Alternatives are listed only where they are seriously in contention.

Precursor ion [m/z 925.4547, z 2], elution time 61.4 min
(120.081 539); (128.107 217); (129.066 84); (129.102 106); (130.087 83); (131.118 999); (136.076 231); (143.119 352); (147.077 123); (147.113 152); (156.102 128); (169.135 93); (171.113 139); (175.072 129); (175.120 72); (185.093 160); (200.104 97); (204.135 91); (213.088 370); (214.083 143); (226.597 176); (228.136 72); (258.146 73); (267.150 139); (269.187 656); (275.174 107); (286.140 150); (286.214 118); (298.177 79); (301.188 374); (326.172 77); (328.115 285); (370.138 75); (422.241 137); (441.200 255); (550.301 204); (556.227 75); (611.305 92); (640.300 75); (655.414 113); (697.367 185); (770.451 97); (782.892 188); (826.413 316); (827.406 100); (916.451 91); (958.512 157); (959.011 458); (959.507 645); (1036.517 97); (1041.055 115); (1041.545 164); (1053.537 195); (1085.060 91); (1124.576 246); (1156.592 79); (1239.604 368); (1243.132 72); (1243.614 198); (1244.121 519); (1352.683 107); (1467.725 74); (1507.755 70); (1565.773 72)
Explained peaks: y(1) +K at 147.11; y(2) +Q at 275.17; y(3) +F at 422.24; y(5) +GA at 550.30; y(6) +F at 697.37; y(7) +E at 826.41; y(9) +QV at 1053.54; y(10) +A at 1124.58; y(11) +D at 1239.60; y(12) +L at 1352.68; y(13) +D at 1467.73; y(14)++ +P at 782.89; b(2) +GI at 171.11; b(3) +D at 286.14; b(6) +PDL at 611.31; y(1)-H2O at 129.10; y(1)-NH3 at 130.09; y(9)-NH3 at 1036.52; a(2) at 143.12; a(3) at 258.15; p-H2O++ at 916.45; int IDP at 326.17; int DPD at 328.12; int IDPD at 441.20; int PDLDAQ at 640.30; immonium F at 120.08
Candidate: GIDPDLDAQVEFGAFQK, probability 99%
Monoisotopic mass: 1848.8894 Da
Precursor error: +2.9 ppm
Backbone bonds with an ion: 13 of 16
Protein's organism: Arabidopsis thaliana
Measured neutral mass: 1848.895 Da
Termini: one end was not made by the enzyme

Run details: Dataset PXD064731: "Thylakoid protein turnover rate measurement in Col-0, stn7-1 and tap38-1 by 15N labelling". The sample was prepared from Arabidopsis thaliana. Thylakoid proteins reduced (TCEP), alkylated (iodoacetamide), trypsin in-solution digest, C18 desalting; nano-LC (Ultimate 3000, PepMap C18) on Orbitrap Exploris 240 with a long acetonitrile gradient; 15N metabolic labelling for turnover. Recorded for this sample: strain: Col-0; genotype: wild type; treatment: 15N metabolic labelling. Protease for the digest: trypsin. Note that the data were acquired on Orbitrap Exploris 240 with HCD fragmentation.